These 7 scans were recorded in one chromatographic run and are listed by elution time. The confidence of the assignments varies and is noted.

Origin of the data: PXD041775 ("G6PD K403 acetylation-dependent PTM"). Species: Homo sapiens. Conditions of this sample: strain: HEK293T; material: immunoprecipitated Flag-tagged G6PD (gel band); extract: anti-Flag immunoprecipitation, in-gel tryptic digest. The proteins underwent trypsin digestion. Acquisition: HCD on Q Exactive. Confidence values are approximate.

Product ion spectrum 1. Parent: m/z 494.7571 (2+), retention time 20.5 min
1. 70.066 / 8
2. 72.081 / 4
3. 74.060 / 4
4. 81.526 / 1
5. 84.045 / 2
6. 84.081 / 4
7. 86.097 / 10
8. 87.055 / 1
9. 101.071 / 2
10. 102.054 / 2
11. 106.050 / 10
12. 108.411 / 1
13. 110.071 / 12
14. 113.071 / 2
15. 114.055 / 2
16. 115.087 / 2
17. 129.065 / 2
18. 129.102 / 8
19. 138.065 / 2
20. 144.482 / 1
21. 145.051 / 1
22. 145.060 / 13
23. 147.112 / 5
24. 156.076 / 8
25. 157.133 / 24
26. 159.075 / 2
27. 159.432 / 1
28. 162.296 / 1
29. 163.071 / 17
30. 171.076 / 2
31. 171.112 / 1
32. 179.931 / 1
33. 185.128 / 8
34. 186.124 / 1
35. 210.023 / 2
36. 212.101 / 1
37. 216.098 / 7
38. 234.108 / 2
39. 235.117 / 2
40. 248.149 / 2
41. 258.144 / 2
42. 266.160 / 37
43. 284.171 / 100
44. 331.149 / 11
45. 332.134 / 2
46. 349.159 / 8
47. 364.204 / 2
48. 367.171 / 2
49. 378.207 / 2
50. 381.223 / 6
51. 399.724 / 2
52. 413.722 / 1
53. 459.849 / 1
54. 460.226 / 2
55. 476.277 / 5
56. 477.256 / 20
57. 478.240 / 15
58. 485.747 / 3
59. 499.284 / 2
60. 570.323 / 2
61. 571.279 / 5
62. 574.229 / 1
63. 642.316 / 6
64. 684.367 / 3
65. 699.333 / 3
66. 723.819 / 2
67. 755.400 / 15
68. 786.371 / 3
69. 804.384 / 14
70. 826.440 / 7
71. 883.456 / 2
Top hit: AIGKEAGGAAGS
P(correct): 0.99
Theoretical neutral mass: 987.4985 Da
Source protein: Dermokine (DMKN, Q6E0U4)
Residues: 54-65
Fragment ions: 106.05 is y1, 163.07 is y2, 234.11 is y3, 804.38 is y10, 185.13 is b2, 499.28 is b5, 570.32 is b6, 684.37 is b8, 755.40 is b9, 378.21 is b9^2+, 826.44 is b10, 413.72 is b10^2+, 883.46 is b11, 145.06 is y2-H2O, 216.10 is y3-H2O, 786.37 is y10-H2O, 157.13 is a2, 485.75 is p-H2O^2+, 84.05 is E-H2O immonium, 84.08 is K-NH3 immonium, 86.10 is L/I immonium, 102.05 is E immonium

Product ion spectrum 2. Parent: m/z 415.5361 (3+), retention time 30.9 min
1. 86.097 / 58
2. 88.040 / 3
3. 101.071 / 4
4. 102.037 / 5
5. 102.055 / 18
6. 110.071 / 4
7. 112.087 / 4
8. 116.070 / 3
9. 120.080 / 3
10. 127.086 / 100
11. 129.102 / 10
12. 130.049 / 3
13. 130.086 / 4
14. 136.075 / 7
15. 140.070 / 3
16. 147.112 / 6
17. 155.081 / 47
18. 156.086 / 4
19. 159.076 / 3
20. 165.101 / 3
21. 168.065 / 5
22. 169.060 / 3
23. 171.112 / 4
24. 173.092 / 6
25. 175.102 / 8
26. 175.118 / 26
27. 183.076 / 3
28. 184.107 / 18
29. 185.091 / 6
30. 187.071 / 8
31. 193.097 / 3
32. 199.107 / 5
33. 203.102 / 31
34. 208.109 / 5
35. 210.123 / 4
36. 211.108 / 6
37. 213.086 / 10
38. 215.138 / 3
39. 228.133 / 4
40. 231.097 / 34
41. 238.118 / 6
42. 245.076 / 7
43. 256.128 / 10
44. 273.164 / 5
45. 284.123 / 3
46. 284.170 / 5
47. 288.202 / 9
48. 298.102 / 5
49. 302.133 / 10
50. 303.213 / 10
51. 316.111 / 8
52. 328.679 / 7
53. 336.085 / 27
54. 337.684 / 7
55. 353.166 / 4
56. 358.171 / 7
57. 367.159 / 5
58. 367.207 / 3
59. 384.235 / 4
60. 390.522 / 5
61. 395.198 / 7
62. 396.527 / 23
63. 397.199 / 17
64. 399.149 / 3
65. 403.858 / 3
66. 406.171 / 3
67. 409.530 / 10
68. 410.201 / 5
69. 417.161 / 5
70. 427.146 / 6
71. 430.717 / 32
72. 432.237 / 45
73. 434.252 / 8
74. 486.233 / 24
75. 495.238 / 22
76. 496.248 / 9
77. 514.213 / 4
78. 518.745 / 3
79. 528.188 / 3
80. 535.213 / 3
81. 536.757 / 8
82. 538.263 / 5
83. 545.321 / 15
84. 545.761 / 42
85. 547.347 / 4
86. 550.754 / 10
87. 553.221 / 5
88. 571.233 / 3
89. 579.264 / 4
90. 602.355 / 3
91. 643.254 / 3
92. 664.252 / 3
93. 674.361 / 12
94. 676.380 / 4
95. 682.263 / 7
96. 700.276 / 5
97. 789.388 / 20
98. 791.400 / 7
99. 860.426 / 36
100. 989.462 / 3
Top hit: no reliable match

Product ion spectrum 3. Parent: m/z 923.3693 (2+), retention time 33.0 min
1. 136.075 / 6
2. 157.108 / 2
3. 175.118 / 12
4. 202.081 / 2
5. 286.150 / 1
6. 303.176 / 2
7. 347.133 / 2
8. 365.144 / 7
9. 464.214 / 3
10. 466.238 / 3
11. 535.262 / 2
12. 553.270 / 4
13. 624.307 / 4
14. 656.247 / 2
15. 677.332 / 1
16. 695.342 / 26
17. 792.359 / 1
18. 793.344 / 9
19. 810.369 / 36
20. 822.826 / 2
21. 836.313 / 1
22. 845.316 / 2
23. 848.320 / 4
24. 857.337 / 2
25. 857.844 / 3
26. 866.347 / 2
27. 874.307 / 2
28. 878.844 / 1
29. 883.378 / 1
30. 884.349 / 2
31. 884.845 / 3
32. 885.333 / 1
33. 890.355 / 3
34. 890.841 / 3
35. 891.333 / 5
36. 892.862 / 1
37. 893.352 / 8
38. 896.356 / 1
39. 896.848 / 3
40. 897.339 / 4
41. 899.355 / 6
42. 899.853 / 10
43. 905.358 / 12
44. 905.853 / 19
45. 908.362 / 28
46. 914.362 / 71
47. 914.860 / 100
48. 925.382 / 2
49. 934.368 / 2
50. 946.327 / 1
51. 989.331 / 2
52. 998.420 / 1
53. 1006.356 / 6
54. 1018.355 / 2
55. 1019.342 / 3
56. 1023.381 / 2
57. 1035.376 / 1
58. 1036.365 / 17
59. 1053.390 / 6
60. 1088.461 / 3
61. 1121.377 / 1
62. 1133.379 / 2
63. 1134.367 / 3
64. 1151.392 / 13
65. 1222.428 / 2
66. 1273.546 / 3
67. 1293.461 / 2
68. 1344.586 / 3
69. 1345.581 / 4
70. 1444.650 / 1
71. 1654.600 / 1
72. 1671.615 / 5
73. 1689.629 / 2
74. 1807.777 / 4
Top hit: NSYVAGQYDDAASYQR, carrying a calcium ion in place of two protons (+37.947 Da) at an undetermined site
P(correct): 0.90
Source protein: Glucose-6-phosphate 1-dehydrogenase (G6PD, P11413)
Residues: 105-120
Fragment ions: 175.12 is y1, 303.18 is y2, 466.24 is y3, 553.27 is y4, 624.31 is y5, 695.34 is y6, 810.37 is y7, 656.25 is y11^2+, 822.83 is y14^2+, 866.35 is y15^2+, 202.08 is b2, 365.14 is b3, 464.21 is b4, 1036.37 is b9, 1151.39 is b10, 1222.43 is b11, 1293.46 is b12, 1671.62 is b15, 157.11 is y1-H2O, 286.15 is y2-NH3, 535.26 is y4-H2O, 677.33 is y6-H2O, 792.36 is y7-H2O, 793.34 is y7-NH3, 857.34 is y15-H2O^2+, 347.13 is b3-H2O, 1018.36 is b9-H2O, 1019.34 is b9-NH3, 1133.38 is b10-H2O, 1134.37 is b10-NH3, 1654.60 is b15-NH3, 914.36 is p-H2O^2+, 914.86 is p-NH3^2+, 136.08 is Y immonium, 857.84 is y15-H2O^2+ isotope

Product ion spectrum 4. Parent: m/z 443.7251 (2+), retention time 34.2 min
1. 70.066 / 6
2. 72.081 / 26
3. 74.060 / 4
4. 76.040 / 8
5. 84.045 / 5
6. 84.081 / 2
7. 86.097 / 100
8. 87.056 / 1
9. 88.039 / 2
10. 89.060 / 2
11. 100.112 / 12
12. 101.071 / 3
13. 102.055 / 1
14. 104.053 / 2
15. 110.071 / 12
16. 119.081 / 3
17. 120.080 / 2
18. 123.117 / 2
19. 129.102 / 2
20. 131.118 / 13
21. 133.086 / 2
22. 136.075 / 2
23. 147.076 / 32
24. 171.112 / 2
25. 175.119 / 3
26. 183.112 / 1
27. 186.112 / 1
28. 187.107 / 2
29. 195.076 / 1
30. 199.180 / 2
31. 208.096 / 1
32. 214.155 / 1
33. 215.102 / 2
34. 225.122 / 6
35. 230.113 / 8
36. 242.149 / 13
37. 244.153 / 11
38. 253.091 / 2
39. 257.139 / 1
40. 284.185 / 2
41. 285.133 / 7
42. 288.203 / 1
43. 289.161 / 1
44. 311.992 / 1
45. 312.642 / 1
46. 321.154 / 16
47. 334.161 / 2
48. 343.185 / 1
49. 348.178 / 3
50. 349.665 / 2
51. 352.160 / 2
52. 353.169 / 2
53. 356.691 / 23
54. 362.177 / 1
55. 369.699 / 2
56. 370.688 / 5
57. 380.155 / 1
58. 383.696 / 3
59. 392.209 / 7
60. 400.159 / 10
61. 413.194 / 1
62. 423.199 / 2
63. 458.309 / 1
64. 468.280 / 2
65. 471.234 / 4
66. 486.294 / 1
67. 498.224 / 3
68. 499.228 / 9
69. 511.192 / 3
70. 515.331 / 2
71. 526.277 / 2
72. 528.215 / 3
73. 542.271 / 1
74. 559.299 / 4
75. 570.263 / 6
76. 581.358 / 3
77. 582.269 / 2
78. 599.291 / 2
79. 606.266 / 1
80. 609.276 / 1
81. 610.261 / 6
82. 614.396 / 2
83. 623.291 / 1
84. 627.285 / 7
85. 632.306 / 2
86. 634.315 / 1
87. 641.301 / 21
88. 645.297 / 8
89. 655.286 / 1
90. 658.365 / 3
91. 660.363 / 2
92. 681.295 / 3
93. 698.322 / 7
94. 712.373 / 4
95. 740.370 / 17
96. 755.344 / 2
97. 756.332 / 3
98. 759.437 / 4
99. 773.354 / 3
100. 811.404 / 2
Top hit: LQFHDVAG
P(correct): 0.99
Theoretical neutral mass: 885.4345 Da
Source protein: Glucose-6-phosphate 1-dehydrogenase (G6PD, P11413)
Residues: 371-378
Fragment ions: 76.04 is y1, 147.08 is y2, 498.22 is y5, 645.30 is y6, 773.35 is y7, 242.15 is b2, 526.28 is b4, 641.30 is b5, 321.15 is b5^2+, 740.37 is b6, 370.69 is b6^2+, 811.40 is b7, 627.29 is y6-H2O, 755.34 is y7-H2O, 756.33 is y7-NH3, 225.12 is b2-NH3, 623.29 is b5-H2O, 312.64 is b5-NH3^2+, 362.18 is b6-NH3^2+, 214.16 is a2, 712.37 is a6, 171.11 is internal VA, 187.11 is internal DV-CO, 215.10 is internal DV, 253.09 is internal HD, 257.14 is internal FH-CO, 285.13 is internal FH, 352.16 is internal HDV, 400.16 is internal FHD, 413.19 is internal QFH, 423.20 is internal HDVA, 499.23 is internal FHDV, 528.22 is internal QFHD, 72.08 is V immonium, 84.05 is Q-NH3 immonium, 86.10 is L/I immonium, 88.04 is D immonium, 101.07 is Q immonium, 110.07 is H immonium, 120.08 is F immonium

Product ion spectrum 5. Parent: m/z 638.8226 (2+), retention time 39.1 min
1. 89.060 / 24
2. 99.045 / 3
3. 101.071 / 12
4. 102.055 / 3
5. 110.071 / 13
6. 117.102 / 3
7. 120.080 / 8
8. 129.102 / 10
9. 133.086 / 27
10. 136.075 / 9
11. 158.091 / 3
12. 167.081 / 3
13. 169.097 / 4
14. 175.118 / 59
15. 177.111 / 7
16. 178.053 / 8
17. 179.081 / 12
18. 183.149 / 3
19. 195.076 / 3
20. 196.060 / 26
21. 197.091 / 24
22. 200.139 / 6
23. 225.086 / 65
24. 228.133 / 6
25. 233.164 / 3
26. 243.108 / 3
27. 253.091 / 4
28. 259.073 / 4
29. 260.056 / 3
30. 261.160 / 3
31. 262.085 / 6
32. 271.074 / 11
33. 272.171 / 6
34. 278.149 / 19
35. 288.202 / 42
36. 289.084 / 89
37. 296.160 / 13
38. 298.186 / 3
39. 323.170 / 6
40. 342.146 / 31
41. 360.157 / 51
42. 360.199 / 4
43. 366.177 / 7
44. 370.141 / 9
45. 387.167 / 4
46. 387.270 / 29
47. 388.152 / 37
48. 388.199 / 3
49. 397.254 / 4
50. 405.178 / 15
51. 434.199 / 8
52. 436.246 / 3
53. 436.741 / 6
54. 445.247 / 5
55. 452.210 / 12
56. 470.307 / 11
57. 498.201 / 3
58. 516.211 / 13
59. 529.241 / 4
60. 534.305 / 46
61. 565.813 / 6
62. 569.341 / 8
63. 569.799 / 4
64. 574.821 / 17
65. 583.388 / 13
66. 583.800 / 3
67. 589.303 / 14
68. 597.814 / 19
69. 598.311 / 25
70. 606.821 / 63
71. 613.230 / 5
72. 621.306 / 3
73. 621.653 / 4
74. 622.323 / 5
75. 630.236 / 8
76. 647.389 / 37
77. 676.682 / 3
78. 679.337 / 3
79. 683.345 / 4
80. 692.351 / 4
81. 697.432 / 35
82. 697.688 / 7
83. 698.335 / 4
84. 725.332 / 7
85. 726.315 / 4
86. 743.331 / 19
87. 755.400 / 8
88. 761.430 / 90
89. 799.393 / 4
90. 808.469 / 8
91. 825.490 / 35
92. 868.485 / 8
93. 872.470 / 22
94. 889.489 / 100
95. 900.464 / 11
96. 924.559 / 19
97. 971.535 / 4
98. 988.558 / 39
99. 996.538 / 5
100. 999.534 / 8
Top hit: [Formyl]-EMVQNLM[Oxidation]VLR
P(correct): 0.85
Other contenders: none of these (0.15)
Theoretical neutral mass: 1275.6315 Da
Source protein: Glucose-6-phosphate 1-dehydrogenase (G6PD, P11413)
Residues: 206-215
Fragment ions: 175.12 is y1, 288.20 is y2, 387.27 is y3, 534.31 is y4, 647.39 is y5, 761.43 is y6, 889.49 is y7, 445.25 is y7^2+, 988.56 is y8, 289.08 is b2, 388.15 is b3, 516.21 is b4, 743.33 is b6, 158.09 is y1-NH3, 470.31 is y4-CH4SO, 583.39 is y5-CH4SO, 697.43 is y6-CH4SO, 825.49 is y7-CH4SO, 872.47 is y7-NH3, 924.56 is y8-CH4SO, 971.54 is y8-NH3, 271.07 is b2-H2O, 370.14 is b3-H2O, 498.20 is b4-H2O, 613.23 is b5-NH3, 725.33 is b6-H2O, 726.32 is b6-NH3, 360.16 is a3, 606.82 is p-CH4SO^2+, 200.14 is internal VQ-CO, 228.13 is internal VQ, 243.11 is internal QN, 101.07 is Q immonium, 102.06 is E immonium

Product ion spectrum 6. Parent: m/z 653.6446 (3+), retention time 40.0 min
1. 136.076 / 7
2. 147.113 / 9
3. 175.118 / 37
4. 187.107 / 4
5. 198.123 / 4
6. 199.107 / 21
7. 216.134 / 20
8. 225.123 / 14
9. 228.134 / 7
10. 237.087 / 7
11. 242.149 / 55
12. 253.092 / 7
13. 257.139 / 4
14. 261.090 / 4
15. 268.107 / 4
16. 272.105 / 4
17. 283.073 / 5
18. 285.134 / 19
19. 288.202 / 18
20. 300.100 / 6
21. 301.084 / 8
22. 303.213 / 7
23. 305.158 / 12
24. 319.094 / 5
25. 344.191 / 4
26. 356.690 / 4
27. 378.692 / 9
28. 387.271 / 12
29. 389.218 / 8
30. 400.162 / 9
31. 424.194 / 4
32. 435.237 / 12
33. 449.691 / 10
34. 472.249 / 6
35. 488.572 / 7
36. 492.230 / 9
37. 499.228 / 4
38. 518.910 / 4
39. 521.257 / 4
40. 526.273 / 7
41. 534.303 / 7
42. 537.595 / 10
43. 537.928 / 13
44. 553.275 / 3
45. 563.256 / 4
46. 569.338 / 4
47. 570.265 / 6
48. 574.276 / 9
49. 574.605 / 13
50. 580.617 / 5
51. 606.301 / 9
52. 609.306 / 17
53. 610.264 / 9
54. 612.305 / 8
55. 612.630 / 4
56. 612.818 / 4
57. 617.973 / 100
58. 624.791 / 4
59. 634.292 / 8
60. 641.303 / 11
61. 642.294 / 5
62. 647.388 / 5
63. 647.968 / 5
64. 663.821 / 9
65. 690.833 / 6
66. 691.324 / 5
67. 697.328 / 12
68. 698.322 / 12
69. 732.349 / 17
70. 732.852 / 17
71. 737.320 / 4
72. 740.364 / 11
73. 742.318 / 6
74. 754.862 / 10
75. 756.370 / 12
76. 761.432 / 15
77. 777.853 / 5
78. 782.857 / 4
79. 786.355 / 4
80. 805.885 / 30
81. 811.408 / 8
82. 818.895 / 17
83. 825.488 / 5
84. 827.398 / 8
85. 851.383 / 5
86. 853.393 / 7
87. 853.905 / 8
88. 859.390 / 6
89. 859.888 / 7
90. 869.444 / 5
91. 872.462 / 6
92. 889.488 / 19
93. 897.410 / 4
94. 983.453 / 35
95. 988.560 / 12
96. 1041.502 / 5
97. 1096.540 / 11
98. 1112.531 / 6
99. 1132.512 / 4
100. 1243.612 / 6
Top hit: unknown

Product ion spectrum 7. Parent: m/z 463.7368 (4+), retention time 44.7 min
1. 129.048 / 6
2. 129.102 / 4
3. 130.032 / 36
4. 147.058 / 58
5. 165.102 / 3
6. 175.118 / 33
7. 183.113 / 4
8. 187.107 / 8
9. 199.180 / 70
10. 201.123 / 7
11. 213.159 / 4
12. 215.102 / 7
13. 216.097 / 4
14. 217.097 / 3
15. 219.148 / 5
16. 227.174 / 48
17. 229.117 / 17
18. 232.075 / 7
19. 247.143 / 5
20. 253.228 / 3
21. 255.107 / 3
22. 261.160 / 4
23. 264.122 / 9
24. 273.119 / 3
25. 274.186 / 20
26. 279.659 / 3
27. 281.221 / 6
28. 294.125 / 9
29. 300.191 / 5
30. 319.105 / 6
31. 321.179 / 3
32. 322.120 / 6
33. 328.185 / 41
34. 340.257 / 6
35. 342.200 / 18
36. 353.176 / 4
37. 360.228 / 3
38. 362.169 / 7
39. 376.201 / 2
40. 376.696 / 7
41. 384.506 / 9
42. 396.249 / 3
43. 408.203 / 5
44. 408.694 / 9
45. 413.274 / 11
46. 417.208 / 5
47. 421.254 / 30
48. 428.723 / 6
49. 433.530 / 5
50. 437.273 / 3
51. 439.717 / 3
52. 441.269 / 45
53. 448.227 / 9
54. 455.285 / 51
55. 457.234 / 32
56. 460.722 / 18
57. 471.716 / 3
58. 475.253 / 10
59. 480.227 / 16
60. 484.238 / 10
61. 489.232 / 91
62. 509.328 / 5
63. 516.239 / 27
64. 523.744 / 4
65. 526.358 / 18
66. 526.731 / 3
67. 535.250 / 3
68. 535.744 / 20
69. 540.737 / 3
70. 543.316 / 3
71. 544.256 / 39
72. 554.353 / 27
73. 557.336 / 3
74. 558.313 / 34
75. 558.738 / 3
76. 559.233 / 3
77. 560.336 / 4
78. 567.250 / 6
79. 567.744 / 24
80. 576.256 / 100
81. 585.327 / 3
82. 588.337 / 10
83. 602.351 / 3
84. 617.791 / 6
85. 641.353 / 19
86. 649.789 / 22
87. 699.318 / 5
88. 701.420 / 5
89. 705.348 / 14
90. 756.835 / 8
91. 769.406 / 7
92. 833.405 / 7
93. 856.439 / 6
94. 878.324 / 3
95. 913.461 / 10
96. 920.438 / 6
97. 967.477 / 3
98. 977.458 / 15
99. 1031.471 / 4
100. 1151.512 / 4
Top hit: LILDVFC[Propionamide]GSQM[Oxidation]HFVR
P(correct): 0.90
Theoretical neutral mass: 1850.9171 Da
Source protein: Glucose-6-phosphate 1-dehydrogenase (G6PD, P11413)
Residues: 440-454
Fragment ions: 175.12 is y1, 274.19 is y2, 421.25 is y3, 558.31 is y4, 279.66 is y4^2+, 705.35 is y5, 353.18 is y5^2+, 833.41 is y6, 417.21 is y6^2+, 920.44 is y7, 460.72 is y7^2+, 977.46 is y8, 489.23 is y8^2+, 1151.51 is y9, 576.26 is y9^2+, 384.51 is y9^3+, 649.79 is y10^2+, 433.53 is y10^3+, 699.32 is y11^2+, 756.84 is y12^2+, 227.17 is b2, 340.26 is b3, 455.29 is b4, 554.35 is b5, 701.42 is b6, 641.35 is y5-CH4SO, 321.18 is y5-CH4SO^2+, 769.41 is y6-CH4SO, 408.69 is y6-NH3^2+, 856.44 is y7-CH4SO, 428.72 is y7-CH4SO^2+, 913.46 is y8-CH4SO, 457.23 is y8-CH4SO^2+, 480.23 is y8-H2O^2+, 544.26 is y9-CH4SO^2+, 567.25 is y9-H2O^2+, 567.74 is y9-NH3^2+, 617.79 is y10-CH4SO^2+, 437.27 is b4-H2O, 199.18 is a2, 526.36 is a5, 187.11 is internal DV-CO, 201.12 is internal LD-CO, 215.10 is internal DV, 216.10 is internal SQ, 219.15 is internal VF-CO, 229.12 is internal LD, 232.08 is internal C[Propionamide]G, 247.14 is internal VF, 255.11 is internal GSQ-H2O, 273.12 is internal GSQ, 294.13 is internal FC[Propionamide]-CO, 319.11 is internal C[Propionamide]GS, 322.12 is internal FC[Propionamide], 328.19 is internal LDV, 342.20 is internal ILD, 362.17 is internal DVF, 441.27 is internal ILDV, 475.25 is internal LDVF